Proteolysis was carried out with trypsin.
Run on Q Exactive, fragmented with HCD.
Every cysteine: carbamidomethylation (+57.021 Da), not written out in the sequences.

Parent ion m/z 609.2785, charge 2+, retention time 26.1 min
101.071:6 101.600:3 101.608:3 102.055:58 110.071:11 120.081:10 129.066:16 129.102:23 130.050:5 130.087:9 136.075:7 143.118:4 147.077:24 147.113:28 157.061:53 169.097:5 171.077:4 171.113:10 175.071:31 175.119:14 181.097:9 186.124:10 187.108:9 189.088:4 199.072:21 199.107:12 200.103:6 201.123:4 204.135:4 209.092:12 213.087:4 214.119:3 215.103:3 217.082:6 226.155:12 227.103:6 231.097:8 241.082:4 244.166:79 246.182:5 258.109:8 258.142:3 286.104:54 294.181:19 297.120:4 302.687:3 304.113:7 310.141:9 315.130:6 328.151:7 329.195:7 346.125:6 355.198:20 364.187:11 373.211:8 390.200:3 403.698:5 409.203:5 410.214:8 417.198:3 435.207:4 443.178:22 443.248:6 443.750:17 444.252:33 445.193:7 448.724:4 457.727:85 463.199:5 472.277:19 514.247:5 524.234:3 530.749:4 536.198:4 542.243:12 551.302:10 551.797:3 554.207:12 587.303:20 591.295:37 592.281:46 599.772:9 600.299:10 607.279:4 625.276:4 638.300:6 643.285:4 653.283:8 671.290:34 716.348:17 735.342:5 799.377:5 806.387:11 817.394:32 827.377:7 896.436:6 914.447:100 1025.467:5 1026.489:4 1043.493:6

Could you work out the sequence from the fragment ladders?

Precursor m/z 609.2785, charge 2+, neutral mass 1216.542 Da.

y series | from C-terminus | start H2O + H+ (19.018):
y1 147.113: +128.095 = K
y2 244.166: +97.053 = P
y3 373.211: +129.045 = E
y4 472.277: +99.066 = V
y5 587.303: +115.026 = D
y6 716.348: +129.045 = E
y7 817.394: +101.046 = T
y8 914.447: +97.053 = P
y9 1043.493: +129.046 = E
Interval from the last y ion to the full peptide (MH+): 174.06 = maybe S + S

Reading from the N-terminal end, the b series starts at a proton (1.007):
b2 175.071: +174.064 = maybe S + S
b3 304.113: +129.042 = E

Sequence with mass gaps: [174.064 Da]EPTEDVEPK.

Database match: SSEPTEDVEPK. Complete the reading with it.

174.064 Da is SS, whose residues add up to 174.064.
Calculated mass 1216.546 Da; observed 1216.542 Da.

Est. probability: 0.99
Ions assigned:
immonium E: 102.055
y1-H2O+: 129.102
y1-NH3+: 130.087
a2+: 147.077
y1+: 147.113
b2-H2O+: 157.061
int(PT-CO): 171.113
b2+: 175.071
int(PT-H2O): 181.097
int(DV-CO): 187.108
int(SE-CO): 189.088
int(SE-H2O): 199.072
int(PT): 199.107
int(EP-H2O): 209.092
int(TE-H2O): 213.087
int(DV): 215.103
int(SE): 217.082
y2-H2O+: 226.155
int(EP): 227.103
int(TE): 231.097
y2+: 244.166
b3-H2O+: 286.104
b3+: 304.113
int(EPT-H2O): 310.141
int(EPT): 328.151
int(TED): 346.125
y3-H2O+: 355.198
y3+: 373.211
y7++: 409.203
int(PTED): 443.178
int(TEDV): 445.193
y8-H2O++: 448.724
y8++: 457.727
y4+: 472.277
int(PTEDV): 542.243
y5+: 587.303
int(PTEDVE): 671.290
y6+: 716.348
y7-H2O+: 799.377
y7+: 817.394
y8-H2O+: 896.436
y8+: 914.447
y9+: 1043.493